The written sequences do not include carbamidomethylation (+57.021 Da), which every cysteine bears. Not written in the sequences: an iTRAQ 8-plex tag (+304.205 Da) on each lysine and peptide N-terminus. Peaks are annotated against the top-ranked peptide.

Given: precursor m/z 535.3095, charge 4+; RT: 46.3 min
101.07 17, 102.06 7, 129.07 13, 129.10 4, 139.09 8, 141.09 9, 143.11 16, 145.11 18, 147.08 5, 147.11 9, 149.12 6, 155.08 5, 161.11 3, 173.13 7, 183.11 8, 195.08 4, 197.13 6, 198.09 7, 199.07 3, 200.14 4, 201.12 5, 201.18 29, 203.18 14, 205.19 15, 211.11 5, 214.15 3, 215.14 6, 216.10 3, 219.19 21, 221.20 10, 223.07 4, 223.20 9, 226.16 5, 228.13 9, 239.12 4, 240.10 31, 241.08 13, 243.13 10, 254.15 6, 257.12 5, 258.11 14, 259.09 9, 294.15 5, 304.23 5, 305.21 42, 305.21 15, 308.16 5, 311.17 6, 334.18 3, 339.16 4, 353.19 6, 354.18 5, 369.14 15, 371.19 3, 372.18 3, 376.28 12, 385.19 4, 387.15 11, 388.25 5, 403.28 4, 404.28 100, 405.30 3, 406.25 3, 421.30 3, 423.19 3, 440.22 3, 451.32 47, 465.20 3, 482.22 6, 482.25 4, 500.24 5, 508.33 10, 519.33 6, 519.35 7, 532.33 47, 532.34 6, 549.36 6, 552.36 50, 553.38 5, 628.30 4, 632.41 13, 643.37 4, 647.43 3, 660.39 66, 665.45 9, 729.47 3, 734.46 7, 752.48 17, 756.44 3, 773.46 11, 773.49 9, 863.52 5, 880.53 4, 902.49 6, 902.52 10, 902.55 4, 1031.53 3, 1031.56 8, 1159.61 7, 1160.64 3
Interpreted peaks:
- y1^2, 226.16
- cleaved tag, 305.21
- int(QLE), 371.19
- a1, 376.28
- b1, 404.28
- y1, 451.32
- b2, 532.34
- y2, 552.36
- b3-17, 643.37
- y3-18, 647.43
- b3, 660.39
- y3, 665.45
- y4-18, 734.46
- y4, 752.48
- y5, 880.53
- b5, 902.52
- b6, 1031.56
- b7, 1159.61
Peptide call: VQQLEEQVQSLTK
Probability correct: 99%
Elemental formula: C79[13C]14H160N24[15N]2O30 | Matched intensity: 38% | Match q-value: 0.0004 | Organism: Felis catus | Neutral mass: 2137.209 Da | Stretches of unproven order: L4-E5

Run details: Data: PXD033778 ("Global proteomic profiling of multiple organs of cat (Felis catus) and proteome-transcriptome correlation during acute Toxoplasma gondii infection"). In terms of species, the sample is from Felis catus. The sample: time: 7 days post-infection. Proteolysis was carried out with trypsin. Spectra from TripleTOF 5600.